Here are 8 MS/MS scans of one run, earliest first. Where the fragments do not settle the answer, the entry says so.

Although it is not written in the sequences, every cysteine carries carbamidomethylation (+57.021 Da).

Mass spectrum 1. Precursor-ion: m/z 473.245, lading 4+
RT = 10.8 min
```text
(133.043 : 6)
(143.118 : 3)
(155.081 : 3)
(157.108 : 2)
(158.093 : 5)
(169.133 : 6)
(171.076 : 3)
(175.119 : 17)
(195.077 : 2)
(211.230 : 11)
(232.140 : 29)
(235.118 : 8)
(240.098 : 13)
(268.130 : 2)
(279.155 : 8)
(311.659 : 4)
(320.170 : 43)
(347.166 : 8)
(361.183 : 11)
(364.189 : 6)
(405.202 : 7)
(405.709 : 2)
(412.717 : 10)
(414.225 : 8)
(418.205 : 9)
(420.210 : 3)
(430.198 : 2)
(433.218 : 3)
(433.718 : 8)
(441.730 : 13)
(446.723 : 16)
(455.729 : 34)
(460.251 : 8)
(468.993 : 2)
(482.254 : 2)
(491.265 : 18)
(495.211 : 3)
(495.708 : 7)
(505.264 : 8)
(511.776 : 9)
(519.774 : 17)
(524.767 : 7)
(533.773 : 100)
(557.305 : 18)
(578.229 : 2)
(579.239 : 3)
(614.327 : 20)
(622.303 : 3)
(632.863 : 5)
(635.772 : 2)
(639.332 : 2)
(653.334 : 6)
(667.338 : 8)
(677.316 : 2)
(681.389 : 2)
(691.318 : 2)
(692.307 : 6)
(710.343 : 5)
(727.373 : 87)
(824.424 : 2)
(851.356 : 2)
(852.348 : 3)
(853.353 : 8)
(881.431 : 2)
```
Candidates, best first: {"RGPRGDP[Oxidation]GTVGPP[Oxidation]GPVGER": "75%"}
Matched peaks:
| m/z | ion |
|---|---|
| 155.081 | int. GP |
| 157.108 | y1-H2O |
| 158.093 | y1-NH3 |
| 171.076 | int. P[Oxidation]G |
| 175.119 | y1 |
| 268.130 | int. GPP[Oxidation] |
| 279.155 | y5 2+ |
| 311.659 | b6-NH3 2+ |
| 320.170 | b6 2+ |
| 361.183 | y3 |
| 364.189 | y7 2+ |
| 405.202 | b8 2+ |
| 412.717 | y8 2+ |
| 446.723 | b9-H2O 2+ |
| 455.729 | b9 2+ |
| 460.251 | y4 |
| 468.993 | precursor-NH3 4+ |
| 482.254 | y10-NH3 2+ |
| 505.264 | b10 2+ |
| 524.767 | b11-H2O 2+ |
| 533.773 | b11 2+ |
| 557.305 | y5 |
| 614.327 | y6 |
| 622.303 | b6-NH3 |
| 639.332 | b6 |
| 667.338 | b14 2+ |
| 710.343 | y7-NH3 |
| 727.373 | y7 |
| 824.424 | y8 |

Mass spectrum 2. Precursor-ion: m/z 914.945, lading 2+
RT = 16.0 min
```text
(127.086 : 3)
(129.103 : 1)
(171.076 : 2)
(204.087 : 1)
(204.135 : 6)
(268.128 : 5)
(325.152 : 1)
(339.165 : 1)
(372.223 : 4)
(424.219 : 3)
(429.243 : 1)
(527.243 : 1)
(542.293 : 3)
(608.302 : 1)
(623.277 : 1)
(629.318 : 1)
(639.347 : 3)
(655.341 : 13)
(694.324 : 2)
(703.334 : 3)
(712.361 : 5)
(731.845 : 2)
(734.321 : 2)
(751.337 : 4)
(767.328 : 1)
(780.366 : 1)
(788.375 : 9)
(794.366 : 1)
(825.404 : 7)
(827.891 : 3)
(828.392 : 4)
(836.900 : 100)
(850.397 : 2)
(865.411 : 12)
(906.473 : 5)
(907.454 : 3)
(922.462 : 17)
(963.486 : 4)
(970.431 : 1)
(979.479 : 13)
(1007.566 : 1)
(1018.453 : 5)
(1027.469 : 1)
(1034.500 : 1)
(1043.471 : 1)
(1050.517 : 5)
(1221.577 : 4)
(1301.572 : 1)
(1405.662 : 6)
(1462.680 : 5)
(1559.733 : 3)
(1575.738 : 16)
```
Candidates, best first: {"VGPP[Oxidation]GPSGNAGPP[Oxidation]GP[Oxidation]P[Oxidation]GPAGK": "75%"}
Matched peaks:
| m/z | ion |
|---|---|
| 129.103 | a2 |
| 171.076 | int. P[Oxidation]G |
| 204.135 | y2 |
| 268.128 | int. GPP[Oxidation] |
| 325.152 | int. GPP[Oxidation]G |
| 339.165 | int. AGPP[Oxidation] |
| 372.223 | y4 |
| 424.219 | b5 |
| 429.243 | y5 |
| 542.293 | y6 |
| 608.302 | b7 |
| 655.341 | y7 |
| 694.324 | y16-H2O 2+ |
| 703.334 | y16 2+ |
| 712.361 | y8 |
| 731.845 | y17 2+ |
| 788.375 | y18 2+ |
| 825.404 | y9 |
| 827.891 | y19-H2O 2+ |
| 828.392 | y19-NH3 2+ |
| 836.900 | y19 2+ |
| 850.397 | b10 |
| 865.411 | y20 2+ |
| 922.462 | y10 |
| 979.479 | y11 |
| 1050.517 | y12 |
| 1221.577 | y14 |
| 1405.662 | y16 |
| 1462.680 | y17 |
| 1575.738 | y18 |

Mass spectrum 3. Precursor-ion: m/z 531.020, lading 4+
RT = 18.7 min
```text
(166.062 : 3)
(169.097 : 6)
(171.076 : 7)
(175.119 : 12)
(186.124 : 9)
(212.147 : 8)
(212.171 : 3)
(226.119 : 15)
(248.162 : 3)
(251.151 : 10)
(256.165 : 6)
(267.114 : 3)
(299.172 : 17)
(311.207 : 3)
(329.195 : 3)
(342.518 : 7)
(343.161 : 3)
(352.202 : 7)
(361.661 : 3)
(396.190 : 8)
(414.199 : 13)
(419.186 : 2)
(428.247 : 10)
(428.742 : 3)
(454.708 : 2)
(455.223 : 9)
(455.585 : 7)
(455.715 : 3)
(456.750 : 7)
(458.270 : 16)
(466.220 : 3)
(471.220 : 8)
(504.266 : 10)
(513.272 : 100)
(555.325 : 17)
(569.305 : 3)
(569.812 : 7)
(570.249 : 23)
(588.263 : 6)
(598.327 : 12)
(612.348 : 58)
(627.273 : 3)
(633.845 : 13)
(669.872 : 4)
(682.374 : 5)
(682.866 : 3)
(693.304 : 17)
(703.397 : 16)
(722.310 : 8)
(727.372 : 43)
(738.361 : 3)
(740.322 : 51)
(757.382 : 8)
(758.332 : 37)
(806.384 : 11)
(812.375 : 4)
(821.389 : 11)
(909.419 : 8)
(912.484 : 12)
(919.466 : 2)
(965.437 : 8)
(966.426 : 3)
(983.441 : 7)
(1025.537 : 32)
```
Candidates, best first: {"EGTKGDP[Oxidation]GPAGLP[Oxidation]GKDGPP[Oxidation]GLR": "70%"}
Matched peaks:
| m/z | ion |
|---|---|
| 169.097 | int. PA |
| 171.076 | int. P[Oxidation]G |
| 175.119 | y1 |
| 186.124 | int. KG |
| 226.119 | int. GPA |
| 299.172 | int. P[Oxidation]GK |
| 342.518 | y10 3+ |
| 396.190 | int. P[Oxidation]GPAG |
| 414.199 | int. KGDP[Oxidation] |
| 419.186 | b9-H2O 2+ |
| 454.708 | b10-H2O 2+ |
| 455.223 | b5-H2O |
| 456.750 | y9 2+ |
| 458.270 | y4 |
| 471.220 | int. P[Oxidation]GKDG |
| 504.266 | y10-H2O 2+ |
| 513.272 | y10 2+ |
| 555.325 | y5 |
| 569.812 | y11 2+ |
| 570.249 | b6-H2O |
| 588.263 | b6 |
| 598.327 | y12 2+ |
| 612.348 | y6 |
| 633.845 | y13 2+ |
| 682.374 | y14 2+ |
| 727.372 | y7 |
| 740.322 | b8-H2O |
| 758.332 | b8 |
| 912.484 | y9 |
| 965.437 | b11-H2O |
| 966.426 | b11-NH3 |
| 983.441 | b11 |
| 1025.537 | y10 |

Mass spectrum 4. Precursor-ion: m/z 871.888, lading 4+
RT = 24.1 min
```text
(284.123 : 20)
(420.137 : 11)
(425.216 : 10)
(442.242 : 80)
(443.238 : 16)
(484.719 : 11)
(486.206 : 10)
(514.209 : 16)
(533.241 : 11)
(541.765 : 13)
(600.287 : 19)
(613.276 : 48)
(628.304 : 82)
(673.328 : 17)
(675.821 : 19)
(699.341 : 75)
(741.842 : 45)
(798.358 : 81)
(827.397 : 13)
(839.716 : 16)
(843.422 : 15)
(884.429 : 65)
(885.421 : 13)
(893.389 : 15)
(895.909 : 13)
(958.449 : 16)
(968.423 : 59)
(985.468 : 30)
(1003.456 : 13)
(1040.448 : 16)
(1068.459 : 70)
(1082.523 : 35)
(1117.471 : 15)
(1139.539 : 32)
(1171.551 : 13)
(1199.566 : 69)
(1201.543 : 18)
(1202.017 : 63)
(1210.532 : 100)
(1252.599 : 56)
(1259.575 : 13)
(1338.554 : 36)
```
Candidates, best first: {"GDFGHVGQP[Oxidation]GPP[Oxidation]GEDGERGAEGPP[Oxidation]GPTGQAGEP[Oxidation]GPR": "35%"}
Matched peaks:
| m/z | ion |
|---|---|
| 284.123 | int. EGP |
| 425.216 | y4-NH3 |
| 442.242 | y4 |
| 484.719 | b10 2+ |
| 514.209 | b5 |
| 533.241 | b11 2+ |
| 541.765 | y11 2+ |
| 613.276 | b6 |
| 628.304 | y6 |
| 699.341 | y7 |
| 798.358 | b8 |
| 827.397 | y8 |
| 839.716 | y26 3+ |
| 884.429 | y9 |
| 893.389 | b9-H2O |
| 968.423 | b10 |
| 985.468 | y10 |
| 1003.456 | y21 2+ |
| 1068.459 | b22 2+ |
| 1082.523 | y11 |
| 1139.539 | y12 |
| 1201.543 | y25-H2O 2+ |
| 1202.017 | b25 2+ |
| 1210.532 | y25 2+ |
| 1252.599 | y13 |

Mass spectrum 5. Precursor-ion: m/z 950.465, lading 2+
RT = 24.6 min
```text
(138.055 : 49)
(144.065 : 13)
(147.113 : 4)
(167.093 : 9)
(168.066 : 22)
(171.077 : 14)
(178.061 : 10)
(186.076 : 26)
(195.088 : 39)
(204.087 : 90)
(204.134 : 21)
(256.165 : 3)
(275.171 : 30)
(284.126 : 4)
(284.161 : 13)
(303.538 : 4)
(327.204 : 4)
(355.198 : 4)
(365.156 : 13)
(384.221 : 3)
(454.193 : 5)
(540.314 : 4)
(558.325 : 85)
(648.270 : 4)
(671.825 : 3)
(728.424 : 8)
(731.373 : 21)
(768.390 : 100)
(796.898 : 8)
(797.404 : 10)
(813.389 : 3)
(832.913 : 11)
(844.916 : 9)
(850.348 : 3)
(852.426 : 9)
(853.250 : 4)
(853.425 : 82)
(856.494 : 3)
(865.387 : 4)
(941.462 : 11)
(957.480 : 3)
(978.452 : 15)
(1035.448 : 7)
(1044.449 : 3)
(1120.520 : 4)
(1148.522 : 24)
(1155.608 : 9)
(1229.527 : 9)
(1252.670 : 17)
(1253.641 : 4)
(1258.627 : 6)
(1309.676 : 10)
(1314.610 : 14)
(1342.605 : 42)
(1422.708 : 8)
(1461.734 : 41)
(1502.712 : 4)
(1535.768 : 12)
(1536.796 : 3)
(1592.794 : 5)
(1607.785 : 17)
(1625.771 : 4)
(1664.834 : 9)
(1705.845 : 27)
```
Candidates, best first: {"GHP[Oxidation]GP[Oxidation]P[Oxidation]GPP[Oxidation]GEQGLP[Oxidation]GLAGK": "75%"}
Matched peaks:
| m/z | ion |
|---|---|
| 147.113 | y1 |
| 167.093 | a2 |
| 171.077 | int. P[Oxidation]G |
| 195.088 | b2 |
| 204.134 | y2 |
| 275.171 | y3 |
| 284.126 | int. P[Oxidation]GP[Oxidation] |
| 284.161 | int. GLP[Oxidation] |
| 355.198 | int. P[Oxidation]GLA |
| 365.156 | b4 |
| 454.193 | int. P[Oxidation]GP[Oxidation]P[Oxidation]G |
| 558.325 | y6 |
| 648.270 | b7 |
| 728.424 | y8 |
| 768.390 | y16 2+ |
| 796.898 | y17 2+ |
| 797.404 | y17 2+ iso1 |
| 813.389 | b17 2+ |
| 844.916 | y18-NH3 2+ |
| 853.425 | y18 2+ |
| 856.494 | y9 |
| 941.462 | precursor-H2O 2+ |
| 1044.449 | b11 |
| 1155.608 | y12 |
| 1229.527 | b13 |
| 1252.670 | y13 |
| 1309.676 | y14 |
| 1314.610 | a14 |
| 1342.605 | b14 |
| 1422.708 | y15 |
| 1535.768 | y16 |
| 1592.794 | y17 |
| 1625.771 | b17 |
| 1705.845 | y18 |

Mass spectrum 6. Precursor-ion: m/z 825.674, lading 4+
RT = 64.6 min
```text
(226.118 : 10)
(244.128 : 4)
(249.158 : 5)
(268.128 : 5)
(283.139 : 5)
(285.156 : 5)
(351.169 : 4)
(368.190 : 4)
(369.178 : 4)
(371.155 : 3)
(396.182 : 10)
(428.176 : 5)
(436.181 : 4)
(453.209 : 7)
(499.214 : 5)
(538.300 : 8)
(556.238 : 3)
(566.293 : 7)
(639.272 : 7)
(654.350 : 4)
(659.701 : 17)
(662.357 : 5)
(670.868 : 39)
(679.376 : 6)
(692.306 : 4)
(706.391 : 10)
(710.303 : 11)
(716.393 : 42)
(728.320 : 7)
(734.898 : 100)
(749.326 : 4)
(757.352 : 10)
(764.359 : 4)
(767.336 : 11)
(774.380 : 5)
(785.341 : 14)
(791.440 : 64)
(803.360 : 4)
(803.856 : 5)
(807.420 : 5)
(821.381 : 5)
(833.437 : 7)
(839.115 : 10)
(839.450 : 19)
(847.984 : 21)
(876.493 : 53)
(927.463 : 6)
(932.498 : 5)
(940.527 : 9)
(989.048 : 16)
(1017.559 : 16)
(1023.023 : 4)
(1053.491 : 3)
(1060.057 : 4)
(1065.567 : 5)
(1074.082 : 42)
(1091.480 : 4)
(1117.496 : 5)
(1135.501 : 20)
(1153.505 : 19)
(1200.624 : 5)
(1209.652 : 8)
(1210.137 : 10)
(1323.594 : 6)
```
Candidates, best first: {"GPSGEAGTAGPP[Oxidation]GTP[Oxidation]GPQGLLGAP[Oxidation]GILGLP[Oxidation]GSRGER": "35%"}
Matched peaks:
| m/z | ion |
|---|---|
| 226.118 | int. PQ |
| 268.128 | int. GPP[Oxidation] |
| 283.139 | int. GPQ |
| 369.178 | int. PP[Oxidation]GT |
| 371.155 | int. PSGE |
| 428.176 | b5 |
| 453.209 | int. P[Oxidation]GPQG |
| 499.214 | b6 |
| 556.238 | b7 |
| 566.293 | int. P[Oxidation]GPQGL |
| 639.272 | b8-H2O |
| 659.701 | y20 3+ |
| 662.357 | y13-NH3 2+ |
| 670.868 | y13 2+ |
| 706.391 | y14 2+ |
| 710.303 | b9-H2O |
| 716.393 | y22 3+ |
| 728.320 | b9 |
| 734.898 | y15 2+ |
| 757.352 | y7-NH3 |
| 767.336 | b10-H2O |
| 774.380 | y7 |
| 785.341 | b10 |
| 791.440 | y16 2+ |
| 839.115 | y26 3+ |
| 839.450 | y26 3+ iso1 |
| 847.984 | y17 2+ |
| 876.493 | y18 2+ |
| 927.463 | y9-NH3 |
| 940.527 | y19 2+ |
| 989.048 | y20 2+ |
| 1017.559 | y21 2+ |
| 1065.567 | y22-NH3 2+ |
| 1074.082 | y22 2+ |
| 1135.501 | b14-H2O |
| 1153.505 | b14 |
| 1200.624 | y25-H2O 2+ |
| 1209.652 | y25 2+ |
| 1323.594 | b16 |

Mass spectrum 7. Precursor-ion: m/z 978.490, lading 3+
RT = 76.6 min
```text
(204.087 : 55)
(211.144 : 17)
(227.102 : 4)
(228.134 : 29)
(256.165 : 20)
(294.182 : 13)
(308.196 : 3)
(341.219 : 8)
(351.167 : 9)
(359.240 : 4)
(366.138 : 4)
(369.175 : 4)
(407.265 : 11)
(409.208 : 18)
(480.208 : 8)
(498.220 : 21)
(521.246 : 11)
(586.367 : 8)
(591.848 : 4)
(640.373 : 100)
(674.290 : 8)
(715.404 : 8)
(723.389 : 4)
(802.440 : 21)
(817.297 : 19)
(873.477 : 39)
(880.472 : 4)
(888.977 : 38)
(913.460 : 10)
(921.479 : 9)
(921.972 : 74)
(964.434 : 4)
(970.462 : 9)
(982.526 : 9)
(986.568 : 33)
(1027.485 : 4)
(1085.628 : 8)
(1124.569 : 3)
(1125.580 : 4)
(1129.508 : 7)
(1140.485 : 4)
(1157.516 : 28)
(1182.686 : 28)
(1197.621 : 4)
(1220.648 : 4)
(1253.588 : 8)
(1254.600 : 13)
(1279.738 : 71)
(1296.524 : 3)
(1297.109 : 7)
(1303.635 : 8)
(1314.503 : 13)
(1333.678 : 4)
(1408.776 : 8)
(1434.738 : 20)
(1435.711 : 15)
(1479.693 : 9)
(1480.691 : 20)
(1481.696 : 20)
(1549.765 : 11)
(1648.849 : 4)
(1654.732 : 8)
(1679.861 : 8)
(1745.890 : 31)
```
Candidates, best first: {"INLPPSTGCGCPP[Oxidation]GTEPPVLASEVQALR": "70%"}
Matched peaks:
| m/z | ion |
|---|---|
| 211.144 | int. LP |
| 227.102 | int. EP |
| 228.134 | b2 |
| 294.182 | int. PPV |
| 308.196 | int. LPP |
| 341.219 | b3 |
| 359.240 | y3 |
| 369.175 | int. PP[Oxidation]GT |
| 407.265 | int. PPVL |
| 498.220 | int. PP[Oxidation]GTE |
| 586.367 | y5 |
| 591.848 | y11 2+ |
| 640.373 | y12 2+ |
| 715.404 | y6 |
| 802.440 | y7 |
| 873.477 | y8 |
| 880.472 | y17-NH3 2+ |
| 888.977 | y17 2+ |
| 986.568 | y9 |
| 1085.628 | y10 |
| 1129.508 | a11 |
| 1140.485 | b11-NH3 |
| 1157.516 | b11 |
| 1182.686 | y11 |
| 1279.738 | y12 |
| 1297.109 | y25 2+ |
| 1408.776 | y13 |
| 1654.732 | b16 |

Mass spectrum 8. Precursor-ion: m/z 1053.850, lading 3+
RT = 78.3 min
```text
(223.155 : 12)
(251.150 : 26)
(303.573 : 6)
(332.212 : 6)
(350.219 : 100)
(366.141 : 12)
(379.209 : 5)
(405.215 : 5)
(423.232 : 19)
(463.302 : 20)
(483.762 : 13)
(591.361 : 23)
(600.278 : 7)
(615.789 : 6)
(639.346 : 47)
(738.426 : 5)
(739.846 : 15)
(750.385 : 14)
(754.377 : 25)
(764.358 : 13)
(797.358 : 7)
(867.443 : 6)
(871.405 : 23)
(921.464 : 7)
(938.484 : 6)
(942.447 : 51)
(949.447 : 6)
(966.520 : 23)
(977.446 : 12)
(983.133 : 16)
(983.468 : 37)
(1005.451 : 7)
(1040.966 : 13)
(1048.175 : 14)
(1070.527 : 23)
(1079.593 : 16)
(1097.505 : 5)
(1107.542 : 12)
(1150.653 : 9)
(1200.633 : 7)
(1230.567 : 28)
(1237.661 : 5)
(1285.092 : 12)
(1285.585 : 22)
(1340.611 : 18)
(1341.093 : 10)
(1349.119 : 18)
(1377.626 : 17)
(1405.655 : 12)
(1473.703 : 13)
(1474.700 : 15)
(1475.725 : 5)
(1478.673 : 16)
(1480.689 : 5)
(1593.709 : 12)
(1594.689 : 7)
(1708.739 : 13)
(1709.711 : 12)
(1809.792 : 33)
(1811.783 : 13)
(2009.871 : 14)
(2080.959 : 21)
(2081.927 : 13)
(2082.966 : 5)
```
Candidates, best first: {"VIHLQFNNIASITDDTFCKAN[Deamidated]DTSYIR as its M+2 isotope": "65%", "VIHLQFNNIASITDDTFCKANDTSYIR as its M+3 isotope": "25%"}
The 1 Da shift has two readings: isotope or deamidation.
Matched peaks, taking the likeliest candidate:
| m/z | ion |
|---|---|
| 332.212 | b3-H2O |
| 350.219 | b3 |
| 379.209 | int. HLQ |
| 463.302 | b4 |
| 483.762 | b8 2+ |
| 591.361 | b5 |
| 639.346 | y5 |
| 738.426 | b6 |
| 754.377 | y6 |
| 966.520 | b8 |
| 1079.593 | b9 |
| 1150.653 | b10 |
| 1237.661 | b11 |

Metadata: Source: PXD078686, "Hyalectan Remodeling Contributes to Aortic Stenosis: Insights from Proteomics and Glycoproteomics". Biological source: Homo sapiens. Experimental condition: material: aortic valve leaflet; extract: 4 M guanidine hydrochloride extract (core matrisome), deglycosylated. The peptides come from proteins digested with trypsin. Mass spectrometer: Q Exactive HF. Fragmentation method: HCD.